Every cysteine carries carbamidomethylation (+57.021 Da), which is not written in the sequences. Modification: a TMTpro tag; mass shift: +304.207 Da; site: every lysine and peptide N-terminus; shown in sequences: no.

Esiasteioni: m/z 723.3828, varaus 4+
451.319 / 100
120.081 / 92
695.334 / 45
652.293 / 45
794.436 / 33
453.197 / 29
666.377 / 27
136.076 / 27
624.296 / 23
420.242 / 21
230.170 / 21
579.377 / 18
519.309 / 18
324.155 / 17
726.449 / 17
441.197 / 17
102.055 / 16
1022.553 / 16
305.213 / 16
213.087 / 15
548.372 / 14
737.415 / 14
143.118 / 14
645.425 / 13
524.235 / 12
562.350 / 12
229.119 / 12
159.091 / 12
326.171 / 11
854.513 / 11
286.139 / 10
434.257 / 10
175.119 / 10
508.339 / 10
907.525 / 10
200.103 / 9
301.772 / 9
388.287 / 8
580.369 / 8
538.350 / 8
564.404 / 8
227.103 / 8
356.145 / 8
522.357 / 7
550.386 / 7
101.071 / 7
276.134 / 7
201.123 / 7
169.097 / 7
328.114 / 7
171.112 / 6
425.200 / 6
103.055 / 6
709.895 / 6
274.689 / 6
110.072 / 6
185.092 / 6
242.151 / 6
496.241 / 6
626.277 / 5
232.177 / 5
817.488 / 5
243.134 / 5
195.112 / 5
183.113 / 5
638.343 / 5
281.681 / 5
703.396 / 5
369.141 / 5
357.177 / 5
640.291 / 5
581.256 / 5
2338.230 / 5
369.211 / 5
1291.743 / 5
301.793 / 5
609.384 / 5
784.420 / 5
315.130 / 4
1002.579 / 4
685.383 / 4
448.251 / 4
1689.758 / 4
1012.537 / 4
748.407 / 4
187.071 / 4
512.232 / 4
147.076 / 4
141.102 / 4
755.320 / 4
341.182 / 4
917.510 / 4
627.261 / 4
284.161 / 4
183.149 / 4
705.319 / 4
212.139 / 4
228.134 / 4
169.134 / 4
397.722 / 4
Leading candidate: DVFAGIDPDLDAQVEFGAFQK
Match probability: 0.99
Could also be: none in contention
PTMs: only the fixed ones; Chemical formula: C120[13C]14H202N26[15N]4O40; Monoisotopic mass: 2889.5046 Da; Mass error: -0.9 ppm; Explained intensity: 45%; Bond coverage: 11 of 20; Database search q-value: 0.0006; From protein: Photosystem II CP47 reaction center protein (psbB, P56777); Residues whose order the peaks leave open: P8-F16, G17-A18
Identified fragments: [(451.319, "y1+"), (579.377, "y2+"), (726.449, "y3+"), (854.513, "y5+"), (420.242, "b1+"), (519.309, "b2+"), (666.377, "b3+"), (737.415, "b4+"), (794.436, "b5+"), (907.525, "b6+"), (1022.553, "b7+"), (562.350, "y2-NH3+"), (281.681, "y2-NH3++"), (242.151, "AGI internal"), (276.134, "FAG internal"), (286.139, "GID internal"), (315.130, "DAQ internal"), (326.171, "IDP internal"), (328.114, "DPD internal"), (357.177, "QVE internal"), (441.197, "IDPD internal"), (512.232, "PDLDA internal"), (640.291, "PDLDAQ internal"), (101.071, "imm(Q)"), (102.055, "imm(E)"), (120.081, "imm(F)"), (305.213, "whole tag")]

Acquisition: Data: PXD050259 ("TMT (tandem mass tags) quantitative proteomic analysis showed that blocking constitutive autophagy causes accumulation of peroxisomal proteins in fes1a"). Taxonomy: Arabidopsis thaliana. Recorded for this sample: material: seedlings; medium: MS solid medium. Proteins were subjected to digestion with trypsin. Recorded with HCD fragmentation (instrument: Q Exactive HF).